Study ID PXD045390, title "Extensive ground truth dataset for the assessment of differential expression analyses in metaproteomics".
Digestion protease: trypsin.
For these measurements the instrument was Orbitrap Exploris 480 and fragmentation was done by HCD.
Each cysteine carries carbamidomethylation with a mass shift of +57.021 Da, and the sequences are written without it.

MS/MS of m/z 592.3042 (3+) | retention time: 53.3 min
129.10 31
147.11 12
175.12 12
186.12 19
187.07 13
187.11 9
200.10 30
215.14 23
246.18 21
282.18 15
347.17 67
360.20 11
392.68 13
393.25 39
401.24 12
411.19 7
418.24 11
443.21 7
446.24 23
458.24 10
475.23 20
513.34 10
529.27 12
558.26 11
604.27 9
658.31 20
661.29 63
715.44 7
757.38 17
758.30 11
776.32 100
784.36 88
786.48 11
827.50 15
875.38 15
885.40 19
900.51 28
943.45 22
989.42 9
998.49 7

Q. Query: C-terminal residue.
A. R (arginine).

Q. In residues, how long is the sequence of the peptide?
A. 17 residues long.

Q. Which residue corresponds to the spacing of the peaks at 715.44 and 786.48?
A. A residue mass of 71.04, that of alanine (A), matches the observed gap of 71.04.

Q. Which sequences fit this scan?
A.
  GKLTITTANVDGEDNAR (confidence 0.99)

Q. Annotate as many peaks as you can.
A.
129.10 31 n/a
147.11 12 n/a
175.12 12 y1
186.12 19 b2
187.07 13 n/a
187.11 9 n/a
200.10 30 n/a
215.14 23 n/a
246.18 21 n/a
282.18 15 b3-NH3
347.17 67 n/a
360.20 11 y3
392.68 13 n/a
393.25 39 n/a
401.24 12 n/a
411.19 7 n/a
418.24 11 n/a
443.21 7 n/a
446.24 23 n/a
458.24 10 n/a
475.23 20 y4
513.34 10 b5
529.27 12 n/a
558.26 11 n/a
604.27 9 y5
658.31 20 n/a
661.29 63 y6
715.44 7 b7
757.38 17 n/a
758.30 11 y7-H2O
776.32 100 y7
784.36 88 n/a
786.48 11 b8
827.50 15 n/a
875.38 15 y8
885.40 19 n/a
900.51 28 b9
943.45 22 n/a
989.42 9 y9
998.49 7 n/a
Apparently also in the isolation window: ELGEVEAGPER/2 at m/z 593.29, with y4 458.24, y5 529.27, y6 658.31, y7 757.38, y9 943.45